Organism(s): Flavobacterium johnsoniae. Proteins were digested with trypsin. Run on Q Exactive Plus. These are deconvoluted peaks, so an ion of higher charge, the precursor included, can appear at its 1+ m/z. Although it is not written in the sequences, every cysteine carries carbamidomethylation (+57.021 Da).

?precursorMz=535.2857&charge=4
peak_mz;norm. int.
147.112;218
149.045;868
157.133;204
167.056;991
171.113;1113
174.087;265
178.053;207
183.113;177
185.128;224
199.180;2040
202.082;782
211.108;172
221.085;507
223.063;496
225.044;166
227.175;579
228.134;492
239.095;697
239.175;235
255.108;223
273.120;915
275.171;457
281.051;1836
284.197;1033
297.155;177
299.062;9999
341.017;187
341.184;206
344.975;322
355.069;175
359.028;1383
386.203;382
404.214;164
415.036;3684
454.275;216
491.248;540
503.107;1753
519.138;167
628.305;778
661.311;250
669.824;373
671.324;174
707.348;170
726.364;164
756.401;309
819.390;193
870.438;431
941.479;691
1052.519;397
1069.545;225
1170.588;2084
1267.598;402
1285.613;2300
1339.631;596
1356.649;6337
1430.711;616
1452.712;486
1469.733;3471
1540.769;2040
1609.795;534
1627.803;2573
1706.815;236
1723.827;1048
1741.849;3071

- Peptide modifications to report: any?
  Modifications to report: none.

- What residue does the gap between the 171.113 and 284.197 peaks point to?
  The gap is 113.084, which matches leucine or isoleucine (L/I), residue mass 113.084.

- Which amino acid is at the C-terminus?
  Lysine, K.

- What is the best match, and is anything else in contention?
  GLLINSAIADTQANKHSEGAK
Confidence in the match: firm

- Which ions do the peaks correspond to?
  1356.649 y_13+ | 1469.733 y_14+ | 1741.849 y_17+ | 1627.803 y_16+ | 1285.613 y_12+ | 1170.588 y_11+ | 199.180 internal LL-CO | 1540.769 y_15+ | 171.113 b_2+ | 1723.827 y_17-H2O+ | 284.197 b_3+ | 273.120 internal NSA | 202.082 internal NS | 628.305 y_6+ | 941.479 y_9+ | 1339.631 y_13-NH3+ | 227.175 internal LL | 491.248 y_5+ | 1609.795 y_16-H2O+ | 228.134 internal IN | 1452.712 y_14-NH3+ | 275.171 y_3+ | 870.438 y_8+ | 1267.598 y_12-H2O+ | 1052.519 y_10-NH3+ | 386.203 y_4-H2O+ | 669.824 y_13-H2O++ | 756.401 y_7+ | 174.087 internal NS-CO | 1069.545 y_10+ | 185.128 internal AI | 255.108 internal NSA-H2O | 147.112 y_1+ | 157.133 internal AI-CO | 726.364 y_14-H2O++ | 404.214 y_4+

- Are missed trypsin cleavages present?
  1, after K15.

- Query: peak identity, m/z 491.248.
  For m/z 491.248, the assignment is y_5+: the last 5 residues (SEGAK), charge 1+.

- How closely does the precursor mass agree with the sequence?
  By calculation the m/z is 535.2855, which means an error of +0.4 ppm.

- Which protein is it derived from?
  Tetratricopeptide repeat-containing protein (SAMN05444388_105333, A0A1M5PDG3), residues 119 to 139.